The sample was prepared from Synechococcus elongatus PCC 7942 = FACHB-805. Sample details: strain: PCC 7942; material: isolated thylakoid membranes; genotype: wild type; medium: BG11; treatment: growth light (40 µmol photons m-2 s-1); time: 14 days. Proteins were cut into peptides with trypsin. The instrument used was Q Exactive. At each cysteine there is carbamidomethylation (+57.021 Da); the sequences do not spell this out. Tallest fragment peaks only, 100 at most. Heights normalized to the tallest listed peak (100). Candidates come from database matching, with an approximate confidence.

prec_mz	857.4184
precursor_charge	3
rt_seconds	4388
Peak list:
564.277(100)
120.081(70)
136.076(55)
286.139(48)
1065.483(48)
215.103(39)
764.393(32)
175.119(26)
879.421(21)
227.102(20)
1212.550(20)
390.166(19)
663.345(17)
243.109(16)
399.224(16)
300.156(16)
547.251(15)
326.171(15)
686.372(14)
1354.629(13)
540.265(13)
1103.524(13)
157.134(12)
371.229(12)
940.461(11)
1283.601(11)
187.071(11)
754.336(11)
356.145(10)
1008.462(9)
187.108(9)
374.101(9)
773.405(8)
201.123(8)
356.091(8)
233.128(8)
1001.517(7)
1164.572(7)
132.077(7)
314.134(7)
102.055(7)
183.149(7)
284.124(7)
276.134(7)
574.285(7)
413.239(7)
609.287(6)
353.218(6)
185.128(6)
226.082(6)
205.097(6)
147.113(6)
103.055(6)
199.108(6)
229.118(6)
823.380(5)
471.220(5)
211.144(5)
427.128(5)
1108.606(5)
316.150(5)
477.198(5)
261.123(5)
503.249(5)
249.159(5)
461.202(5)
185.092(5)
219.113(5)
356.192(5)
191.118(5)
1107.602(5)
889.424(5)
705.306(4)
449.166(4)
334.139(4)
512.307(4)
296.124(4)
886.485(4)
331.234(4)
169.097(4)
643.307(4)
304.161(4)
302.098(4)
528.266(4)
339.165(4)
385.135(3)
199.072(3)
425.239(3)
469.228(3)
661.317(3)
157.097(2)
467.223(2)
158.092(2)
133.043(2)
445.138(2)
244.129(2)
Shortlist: {"VDAILDSPEYIAAFGEDTVPYER": 0.99}
Share of listed intensity explained: 74% | From protein: Phycobiliprotein ApcE (apcE, P28035) | Location: 642-664 | Termini: one end was not made by the enzyme | Order not shown by the fragments: V1-D2, D6-E9
Assignments:
* 102.055 = Imm-E
* 120.081 = Imm-F
* 136.076 = Imm-Y
* 157.097 = SP-CO internal
* 157.134 = AI-CO internal
* 158.092 = y1-NH3
* 175.119 = y1
* 185.092 = SP internal
* 185.128 = AI internal
* 187.071 = DA internal
* 187.108 = a2
* 191.118 = AF-CO internal
* 199.108 = PE-CO internal
* 201.123 = TV internal
* 205.097 = FG internal
* 215.103 = b2
* 219.113 = AF internal
* 227.102 = PE internal
* 229.118 = LD internal
* 233.128 = PY-CO internal
* 261.123 = PY internal
* 276.134 = AFG internal
* 286.139 = b3
* 296.124 = SPE-H2O internal
* 300.156 = DAI internal
* 302.098 = GED internal
* 304.161 = y2
* 314.134 = SPE internal
* 316.150 = LDS internal
* 334.139 = FGE internal
* 371.229 = a4
* 390.166 = PEY internal
* 399.224 = b4
* 413.239 = DAIL internal
* 449.166 = FGED internal
* 467.223 = y3
* 477.198 = SPEY internal
* 503.249 = PEYI internal
* 512.307 = b5
* 547.251 = y4-NH3
* 564.277 = y4
* 574.285 = PEYIA internal
* 663.345 = y5
* 764.393 = y6
* 879.421 = y7
* 940.461 = b9
* 1008.462 = y8
* 1065.483 = y9
* 1103.524 = b10
* 1212.550 = y10
* 1354.629 = y12